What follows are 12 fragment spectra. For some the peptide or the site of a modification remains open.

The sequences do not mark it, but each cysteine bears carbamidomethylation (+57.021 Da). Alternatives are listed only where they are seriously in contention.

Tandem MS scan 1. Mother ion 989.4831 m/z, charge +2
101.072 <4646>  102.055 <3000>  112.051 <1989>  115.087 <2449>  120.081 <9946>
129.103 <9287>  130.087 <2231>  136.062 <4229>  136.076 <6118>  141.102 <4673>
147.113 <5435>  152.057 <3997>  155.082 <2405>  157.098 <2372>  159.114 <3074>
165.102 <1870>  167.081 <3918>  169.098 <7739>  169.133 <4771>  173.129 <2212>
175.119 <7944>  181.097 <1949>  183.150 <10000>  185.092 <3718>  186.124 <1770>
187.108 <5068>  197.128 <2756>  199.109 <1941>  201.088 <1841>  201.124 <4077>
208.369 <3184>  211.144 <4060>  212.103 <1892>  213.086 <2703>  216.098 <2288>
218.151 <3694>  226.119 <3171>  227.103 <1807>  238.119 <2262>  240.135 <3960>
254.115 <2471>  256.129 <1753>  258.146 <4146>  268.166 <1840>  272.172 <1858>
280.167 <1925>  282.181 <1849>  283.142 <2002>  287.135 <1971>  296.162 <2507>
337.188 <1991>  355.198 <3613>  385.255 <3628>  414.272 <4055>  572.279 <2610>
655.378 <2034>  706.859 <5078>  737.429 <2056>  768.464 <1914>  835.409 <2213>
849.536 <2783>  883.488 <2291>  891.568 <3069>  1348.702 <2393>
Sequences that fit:
- SVAPIPDM(ox)GLDLTAS(ph)PVAK (confidence 0.90)
- SVAPIPDM(ox)GLDLT(ph)ASPVAK (confidence 0.10)
The peaks do not settle the modification site.
Annotated peaks (top candidate): 147.113 is y1 | 218.151 is y2 | 414.272 is y4 | 187.108 is b2 | 258.146 is b3 | 355.198 is b4 | 129.103 is y1-H2O | 130.087 is y1-NH3 | 201.124 is y2-NH3 | 655.378 is y7-H3PO4 | 768.464 is y8-H3PO4 | 883.488 is y9-H3PO4 | 706.859 is y14-H3PO4 2+ | 169.098 is b2-H2O | 240.135 is b3-H2O | 337.188 is b4-H2O | 159.114 is a2 | 268.166 is int. VAP | 282.181 is int. API

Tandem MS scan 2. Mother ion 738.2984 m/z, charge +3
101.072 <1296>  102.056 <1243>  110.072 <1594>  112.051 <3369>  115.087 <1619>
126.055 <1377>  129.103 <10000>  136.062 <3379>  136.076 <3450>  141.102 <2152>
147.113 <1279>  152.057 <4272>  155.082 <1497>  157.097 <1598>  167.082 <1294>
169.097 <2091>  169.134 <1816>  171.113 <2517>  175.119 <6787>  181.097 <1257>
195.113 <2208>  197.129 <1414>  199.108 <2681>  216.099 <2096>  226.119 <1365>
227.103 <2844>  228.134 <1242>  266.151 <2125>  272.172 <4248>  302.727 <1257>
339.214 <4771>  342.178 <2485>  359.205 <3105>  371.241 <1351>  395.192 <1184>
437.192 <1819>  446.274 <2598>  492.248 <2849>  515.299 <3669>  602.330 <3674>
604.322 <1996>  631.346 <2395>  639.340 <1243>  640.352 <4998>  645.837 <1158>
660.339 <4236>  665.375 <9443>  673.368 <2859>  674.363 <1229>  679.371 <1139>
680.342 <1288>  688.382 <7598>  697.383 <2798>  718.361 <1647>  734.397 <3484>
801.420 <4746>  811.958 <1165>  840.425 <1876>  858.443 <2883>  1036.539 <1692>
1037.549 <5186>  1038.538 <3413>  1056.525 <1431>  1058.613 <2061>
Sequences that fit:
- SQADS(ph)EAS(ph)YDVVGAASGVPSR (confidence 0.50)
- SQADS(ph)EASY(ph)DVVGAASGVPSR (confidence 0.10)
- S(ph)QADS(ph)EASYDVVGAASGVPSR (confidence 0.10)
- S(ph)QADSEAS(ph)YDVVGAASGVPSR (confidence 0.10)
The peaks do not settle the modification site.
Annotated peaks (top candidate): 175.119 is y1 | 359.205 is y3 | 515.299 is y5 | 602.330 is y6 | 673.368 is y7 | 801.420 is y9 | 639.340 is y13 2+ | 216.099 is b2 | 342.178 is y3-NH3 | 101.072 is immonium Q | 102.056 is immonium E | 136.076 is immonium Y

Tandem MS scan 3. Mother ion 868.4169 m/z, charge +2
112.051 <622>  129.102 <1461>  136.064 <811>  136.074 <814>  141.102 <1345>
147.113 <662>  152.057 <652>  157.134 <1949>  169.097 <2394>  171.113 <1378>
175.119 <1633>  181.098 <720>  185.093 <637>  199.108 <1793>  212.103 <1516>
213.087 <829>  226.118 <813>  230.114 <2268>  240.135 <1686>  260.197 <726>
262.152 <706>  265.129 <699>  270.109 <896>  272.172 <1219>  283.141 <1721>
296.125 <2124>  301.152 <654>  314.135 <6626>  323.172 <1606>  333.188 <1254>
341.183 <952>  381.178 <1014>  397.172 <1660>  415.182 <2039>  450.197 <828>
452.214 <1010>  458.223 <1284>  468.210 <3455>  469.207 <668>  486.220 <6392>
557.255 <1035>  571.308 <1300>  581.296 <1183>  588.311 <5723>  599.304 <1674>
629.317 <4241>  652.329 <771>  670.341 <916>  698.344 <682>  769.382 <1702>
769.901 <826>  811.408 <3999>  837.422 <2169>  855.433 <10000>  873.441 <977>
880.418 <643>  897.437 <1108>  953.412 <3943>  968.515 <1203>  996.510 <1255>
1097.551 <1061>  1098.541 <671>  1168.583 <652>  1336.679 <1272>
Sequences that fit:
- AIPTDTAIPTS(ph)PSAASR (confidence 0.80)
- AIPTDTAIPT(ph)SPSAASR (confidence 0.10)
The peaks do not settle the modification site.
Annotated peaks (top candidate): 175.119 is y1 | 262.152 is y2 | 333.188 is y3 | 588.311 is y6 | 953.412 is y9 | 599.304 is b6 | 670.341 is b7 | 855.433 is y9-H3PO4 | 968.515 is y10-H3PO4 | 581.296 is b6-H2O | 652.329 is b7-H2O | 157.134 is a2 | 571.308 is a6 | 212.103 is int. SAA-H2O | 230.114 is int. SAA | 296.125 is int. PTD-H2O | 314.135 is int. PTD | 415.182 is int. PTDT | 486.220 is int. PTDTA

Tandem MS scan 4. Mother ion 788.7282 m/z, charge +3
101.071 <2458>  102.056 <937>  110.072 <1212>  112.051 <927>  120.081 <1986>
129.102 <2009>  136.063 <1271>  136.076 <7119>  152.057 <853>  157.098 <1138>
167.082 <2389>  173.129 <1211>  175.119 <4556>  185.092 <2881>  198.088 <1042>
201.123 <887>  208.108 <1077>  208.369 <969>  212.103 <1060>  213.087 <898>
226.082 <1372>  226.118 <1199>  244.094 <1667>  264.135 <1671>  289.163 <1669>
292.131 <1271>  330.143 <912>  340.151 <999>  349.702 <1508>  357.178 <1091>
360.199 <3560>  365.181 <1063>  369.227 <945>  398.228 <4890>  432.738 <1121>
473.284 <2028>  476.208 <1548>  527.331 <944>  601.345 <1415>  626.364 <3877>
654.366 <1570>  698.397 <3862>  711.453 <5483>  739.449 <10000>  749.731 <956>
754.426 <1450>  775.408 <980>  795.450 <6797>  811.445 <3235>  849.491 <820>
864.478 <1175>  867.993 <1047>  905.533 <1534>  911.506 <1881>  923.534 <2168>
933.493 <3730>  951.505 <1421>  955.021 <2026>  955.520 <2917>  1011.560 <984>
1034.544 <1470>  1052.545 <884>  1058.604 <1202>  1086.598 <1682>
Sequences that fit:
- RPLSTAIPSYQTSS(ph)PPQIANR (confidence 0.95)
Annotated peaks: 175.119 is y1 | 289.163 is y2 | 360.199 is y3 | 473.284 is y4 | 601.345 is y5 | 698.397 is y6 | 349.702 is y6 2+ | 795.450 is y7 | 398.228 is y7 2+ | 626.364 is b6 | 739.449 is b7 | 923.534 is b9 | 1086.598 is b10 | 864.478 is y8-H3PO4 | 432.738 is y8-H3PO4 2+ | 951.505 is y9-H3PO4 | 1052.545 is y10-H3PO4 | 711.453 is a7 | 1058.604 is a10 | 157.098 is int. PS-CO | 167.082 is int. PS-H2O | 173.129 is int. LS-CO | 185.092 is int. PS | 201.123 is int. LS | 226.118 is int. PQ | 264.135 is int. YQ-CO | 292.131 is int. YQ | 101.071 is immonium Q | 136.076 is immonium Y

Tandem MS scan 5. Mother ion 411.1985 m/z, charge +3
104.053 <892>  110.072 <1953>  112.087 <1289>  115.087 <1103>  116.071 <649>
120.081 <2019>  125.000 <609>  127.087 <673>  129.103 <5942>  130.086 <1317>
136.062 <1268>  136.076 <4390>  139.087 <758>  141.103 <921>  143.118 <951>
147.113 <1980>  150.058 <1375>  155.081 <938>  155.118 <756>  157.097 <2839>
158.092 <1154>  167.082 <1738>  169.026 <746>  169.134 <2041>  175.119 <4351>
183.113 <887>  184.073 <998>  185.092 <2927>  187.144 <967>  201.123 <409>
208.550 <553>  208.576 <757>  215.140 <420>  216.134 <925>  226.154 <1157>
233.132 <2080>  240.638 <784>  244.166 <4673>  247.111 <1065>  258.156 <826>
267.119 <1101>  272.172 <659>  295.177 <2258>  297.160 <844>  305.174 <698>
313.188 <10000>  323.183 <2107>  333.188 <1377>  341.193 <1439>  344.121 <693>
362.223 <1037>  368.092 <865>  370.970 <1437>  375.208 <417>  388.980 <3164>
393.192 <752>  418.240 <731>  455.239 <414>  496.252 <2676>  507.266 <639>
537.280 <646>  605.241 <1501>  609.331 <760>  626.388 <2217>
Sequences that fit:
- TRT(ph)PSIYSAR (confidence 0.95)
Annotated peaks: 175.119 is y1 | 333.188 is y3 | 496.252 is y4 | 609.331 is y5 | 305.174 is y5 2+ | 258.156 is b2 | 158.092 is y1-NH3 | 341.193 is b3-H3PO4 | 605.241 is b5-H2O | 112.087 is immonium R-NH3 | 136.076 is immonium Y

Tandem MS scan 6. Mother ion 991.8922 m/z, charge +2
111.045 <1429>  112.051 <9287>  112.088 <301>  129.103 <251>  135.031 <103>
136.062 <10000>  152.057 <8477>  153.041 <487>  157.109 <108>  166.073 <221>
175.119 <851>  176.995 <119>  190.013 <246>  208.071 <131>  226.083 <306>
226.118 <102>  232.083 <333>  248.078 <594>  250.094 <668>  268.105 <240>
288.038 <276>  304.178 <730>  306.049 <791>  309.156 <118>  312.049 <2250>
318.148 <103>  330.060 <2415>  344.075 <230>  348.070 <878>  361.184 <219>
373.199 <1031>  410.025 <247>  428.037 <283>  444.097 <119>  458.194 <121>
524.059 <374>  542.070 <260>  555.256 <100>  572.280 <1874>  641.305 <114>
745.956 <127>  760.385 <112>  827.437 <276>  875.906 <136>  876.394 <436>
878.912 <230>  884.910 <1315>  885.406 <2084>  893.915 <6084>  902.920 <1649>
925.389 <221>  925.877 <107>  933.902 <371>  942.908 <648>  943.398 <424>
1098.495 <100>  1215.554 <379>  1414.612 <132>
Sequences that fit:
- RFS(ph)GSTAASGNQS(ph)PNGER (confidence 0.75)
- RFSGS(ph)TAASGNQS(ph)PNGER (confidence 0.10)
The peaks do not settle the modification site.
Annotated peaks (top candidate): 175.119 is y1 | 361.184 is y3 | 572.280 is y5 | 304.178 is b2 | 157.109 is y1-H2O | 458.194 is y4-NH3 | 555.256 is y5-NH3 | 641.305 is y6-H3PO4 | 1098.495 is y11-H3PO4 | 1414.612 is y15-H3PO4 | 373.199 is b3-H3PO4 | 760.385 is b8-H3PO4 | 942.908 is p-H3PO4 2+ | 112.088 is immonium R-NH3

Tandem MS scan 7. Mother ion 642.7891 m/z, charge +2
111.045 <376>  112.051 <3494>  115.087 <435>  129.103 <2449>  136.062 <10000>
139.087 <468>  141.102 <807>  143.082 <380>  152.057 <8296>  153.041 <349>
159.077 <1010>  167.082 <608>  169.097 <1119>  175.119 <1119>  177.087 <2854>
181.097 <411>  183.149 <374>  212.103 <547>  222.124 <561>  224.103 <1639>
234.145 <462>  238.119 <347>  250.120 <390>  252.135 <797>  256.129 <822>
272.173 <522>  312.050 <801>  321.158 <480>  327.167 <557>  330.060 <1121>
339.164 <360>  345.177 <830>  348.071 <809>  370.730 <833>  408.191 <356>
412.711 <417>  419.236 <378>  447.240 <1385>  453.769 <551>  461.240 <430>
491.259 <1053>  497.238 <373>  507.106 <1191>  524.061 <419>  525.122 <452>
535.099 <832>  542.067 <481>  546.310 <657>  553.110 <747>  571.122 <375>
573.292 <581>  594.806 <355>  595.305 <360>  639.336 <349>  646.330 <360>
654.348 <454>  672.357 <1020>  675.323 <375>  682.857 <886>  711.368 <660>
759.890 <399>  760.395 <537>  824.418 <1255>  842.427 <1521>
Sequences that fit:
- KVEESVST(ph)PASA (confidence 0.50)
- KVEESVS(ph)TPASA (confidence 0.35)
The peaks do not settle the modification site.
Annotated peaks (top candidate): 177.087 is y2 | 345.177 is y4 | 573.292 is b5 | 672.357 is b6 | 159.077 is y2-H2O | 327.167 is y4-H2O | 654.348 is b6-H2O | 842.427 is b8-H3PO4

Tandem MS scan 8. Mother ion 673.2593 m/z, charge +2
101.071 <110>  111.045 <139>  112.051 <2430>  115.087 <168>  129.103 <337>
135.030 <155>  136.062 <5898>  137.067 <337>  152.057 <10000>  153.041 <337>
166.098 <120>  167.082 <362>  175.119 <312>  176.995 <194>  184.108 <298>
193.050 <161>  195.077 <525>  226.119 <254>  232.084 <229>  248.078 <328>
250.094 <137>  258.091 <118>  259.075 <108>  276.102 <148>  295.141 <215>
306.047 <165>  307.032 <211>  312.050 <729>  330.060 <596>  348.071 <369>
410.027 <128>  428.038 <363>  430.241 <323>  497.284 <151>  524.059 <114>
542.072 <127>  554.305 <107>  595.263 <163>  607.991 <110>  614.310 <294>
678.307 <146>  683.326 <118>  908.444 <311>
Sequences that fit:
- QM(ox)PQS(ph)PMQM(ox)R (confidence 0.45)
- QM(ox)PQS(ph)PM(ox)QMR (confidence 0.45)
The peaks do not settle the modification site.
Annotated peaks (top candidate): 175.119 is y1 | 678.307 is y5 | 276.102 is b2 | 614.310 is y5-CH4SO | 258.091 is b2-H2O | 259.075 is b2-NH3 | 101.071 is a1

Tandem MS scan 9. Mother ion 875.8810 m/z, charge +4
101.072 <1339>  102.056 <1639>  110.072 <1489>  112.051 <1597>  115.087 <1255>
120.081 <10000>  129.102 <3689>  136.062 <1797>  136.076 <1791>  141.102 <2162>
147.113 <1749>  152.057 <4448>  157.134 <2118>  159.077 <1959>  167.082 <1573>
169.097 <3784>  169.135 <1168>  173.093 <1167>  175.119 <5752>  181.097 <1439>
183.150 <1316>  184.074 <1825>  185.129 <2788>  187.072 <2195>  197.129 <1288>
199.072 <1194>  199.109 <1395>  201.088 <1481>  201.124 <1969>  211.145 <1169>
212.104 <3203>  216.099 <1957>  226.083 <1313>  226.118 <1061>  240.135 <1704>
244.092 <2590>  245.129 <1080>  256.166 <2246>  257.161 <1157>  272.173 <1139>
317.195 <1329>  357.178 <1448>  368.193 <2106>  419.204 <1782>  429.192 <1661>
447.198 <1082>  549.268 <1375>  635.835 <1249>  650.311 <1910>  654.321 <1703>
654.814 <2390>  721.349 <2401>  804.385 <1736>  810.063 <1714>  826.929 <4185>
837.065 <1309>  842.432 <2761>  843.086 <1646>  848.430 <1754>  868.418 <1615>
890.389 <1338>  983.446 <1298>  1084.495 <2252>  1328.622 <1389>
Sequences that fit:
- GGFGGAPGGPPS(ph)FDANQPAAQPNPFTDFATSGTER (confidence 0.90)
Annotated peaks: 175.119 is y1 | 549.268 is y5 | 650.311 is y6 | 721.349 is y7 | 868.418 is y8 | 983.446 is y9 | 1084.495 is y10 | 1328.622 is y12 | 447.198 is b6 | 429.192 is b6-H2O | 419.204 is a6 | 212.104 is int. PGG | 226.118 is int. GAP | 240.135 is int. PAA | 368.193 is int. QPAA | 101.072 is immonium Q | 102.056 is immonium E | 120.081 is immonium F

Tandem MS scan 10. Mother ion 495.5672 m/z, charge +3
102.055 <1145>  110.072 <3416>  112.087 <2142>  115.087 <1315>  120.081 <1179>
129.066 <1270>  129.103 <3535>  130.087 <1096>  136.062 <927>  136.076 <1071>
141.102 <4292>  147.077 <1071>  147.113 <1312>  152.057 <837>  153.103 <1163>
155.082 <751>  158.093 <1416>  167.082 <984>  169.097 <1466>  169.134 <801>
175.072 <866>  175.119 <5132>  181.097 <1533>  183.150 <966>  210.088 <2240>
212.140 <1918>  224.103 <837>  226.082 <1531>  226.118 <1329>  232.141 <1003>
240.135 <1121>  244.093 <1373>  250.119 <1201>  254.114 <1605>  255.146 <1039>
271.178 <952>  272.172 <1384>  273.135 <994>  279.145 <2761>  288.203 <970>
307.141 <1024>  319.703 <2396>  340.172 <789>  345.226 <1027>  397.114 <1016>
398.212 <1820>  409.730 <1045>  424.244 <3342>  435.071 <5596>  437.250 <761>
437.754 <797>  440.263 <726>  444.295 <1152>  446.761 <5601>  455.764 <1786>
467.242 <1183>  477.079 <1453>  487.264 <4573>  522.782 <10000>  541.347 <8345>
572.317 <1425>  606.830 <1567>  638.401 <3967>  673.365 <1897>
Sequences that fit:
- SSS(ph)VAGSRPGLSGSR (confidence 0.85)
Annotated peaks: 175.119 is y1 | 673.365 is y7 | 487.264 is y10 2+ | 522.782 is y11 2+ | 572.317 is y12 2+ | 175.072 is b2 | 158.093 is y1-NH3 | 606.830 is y13-H3PO4 2+ | 244.093 is b3-H3PO4 | 147.077 is a2 | 112.087 is immonium R-NH3

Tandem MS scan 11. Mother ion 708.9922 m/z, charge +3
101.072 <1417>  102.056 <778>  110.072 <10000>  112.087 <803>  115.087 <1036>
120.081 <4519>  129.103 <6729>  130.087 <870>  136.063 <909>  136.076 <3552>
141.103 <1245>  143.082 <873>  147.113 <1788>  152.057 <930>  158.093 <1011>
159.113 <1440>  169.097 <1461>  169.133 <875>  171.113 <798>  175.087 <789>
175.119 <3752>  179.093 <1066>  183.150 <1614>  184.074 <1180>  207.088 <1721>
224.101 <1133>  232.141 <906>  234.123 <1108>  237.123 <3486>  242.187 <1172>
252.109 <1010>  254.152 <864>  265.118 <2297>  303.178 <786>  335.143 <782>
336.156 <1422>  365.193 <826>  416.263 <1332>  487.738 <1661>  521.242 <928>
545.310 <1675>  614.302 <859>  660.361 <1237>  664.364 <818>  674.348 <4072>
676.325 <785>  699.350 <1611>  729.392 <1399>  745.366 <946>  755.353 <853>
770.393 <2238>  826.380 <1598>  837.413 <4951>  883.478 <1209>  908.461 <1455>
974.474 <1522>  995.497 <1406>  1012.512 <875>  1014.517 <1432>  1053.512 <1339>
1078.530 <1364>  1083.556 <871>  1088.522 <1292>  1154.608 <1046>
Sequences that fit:
- S(ph)VSHQYAAINHYEELAGR (confidence 0.75)
- SVS(ph)HQYAAINHYEELAGR (confidence 0.10)
The peaks do not settle the modification site.
Annotated peaks (top candidate): 175.119 is y1 | 232.141 is y2 | 303.178 is y3 | 416.263 is y4 | 545.310 is y5 | 674.348 is y6 | 837.413 is y7 | 974.474 is y8 | 487.738 is y8 2+ | 1088.522 is y9 | 158.093 is y1-NH3 | 745.366 is y13-NH3 2+ | 169.097 is b2-H3PO4 | 521.242 is b5-H3PO4 | 755.353 is b7-H3PO4 | 826.380 is b8-H3PO4 | 1053.512 is b10-H3PO4 | 676.325 is p-H3PO4 3+ | 115.087 is int. AA-CO | 143.082 is int. AA | 252.109 is int. NH | 365.193 is int. INH | 101.072 is immonium Q | 102.056 is immonium E | 110.072 is immonium H | 112.087 is immonium R-NH3 | 136.076 is immonium Y

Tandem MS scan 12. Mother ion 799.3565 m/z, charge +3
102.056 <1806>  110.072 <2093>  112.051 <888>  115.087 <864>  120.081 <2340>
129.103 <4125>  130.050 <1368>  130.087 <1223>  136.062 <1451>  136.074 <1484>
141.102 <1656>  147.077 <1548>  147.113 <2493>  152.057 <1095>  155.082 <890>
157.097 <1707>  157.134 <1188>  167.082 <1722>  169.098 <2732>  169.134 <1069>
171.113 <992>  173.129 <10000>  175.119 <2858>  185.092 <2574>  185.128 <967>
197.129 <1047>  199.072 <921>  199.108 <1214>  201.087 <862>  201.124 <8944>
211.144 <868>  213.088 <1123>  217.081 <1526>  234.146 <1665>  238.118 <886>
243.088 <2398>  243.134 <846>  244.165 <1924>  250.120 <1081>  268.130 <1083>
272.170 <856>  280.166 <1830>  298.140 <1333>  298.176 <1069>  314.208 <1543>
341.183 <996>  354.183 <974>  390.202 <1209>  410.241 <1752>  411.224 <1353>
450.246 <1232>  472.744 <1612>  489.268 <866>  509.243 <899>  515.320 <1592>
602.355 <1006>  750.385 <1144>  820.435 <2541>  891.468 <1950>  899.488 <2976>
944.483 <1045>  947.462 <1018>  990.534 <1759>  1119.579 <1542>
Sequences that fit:
- GDSS(ph)AGSRPDSATEVPAELVNEK (confidence 0.20)
- GDSSAGSRPDS(ph)ATEVPAELVNEK (confidence 0.15)
- GDS(ph)SAGSRPDSATEVPAELVNEK (confidence 0.10)
- GDSSAGS(ph)RPDSATEVPAELVNEK (confidence 0.10)
The peaks do not settle the modification site.
Annotated peaks (top candidate): 147.113 is y1 | 390.202 is y3 | 489.268 is y4 | 602.355 is y5 | 899.488 is y8 | 450.246 is y8 2+ | 129.103 is y1-H2O | 130.087 is y1-NH3 | 102.056 is immonium E

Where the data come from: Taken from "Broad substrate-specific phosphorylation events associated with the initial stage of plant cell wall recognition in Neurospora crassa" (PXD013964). Organism of origin: Neurospora crassa. The enzyme used for digestion was trypsin. The measurements were made on Q Exactive.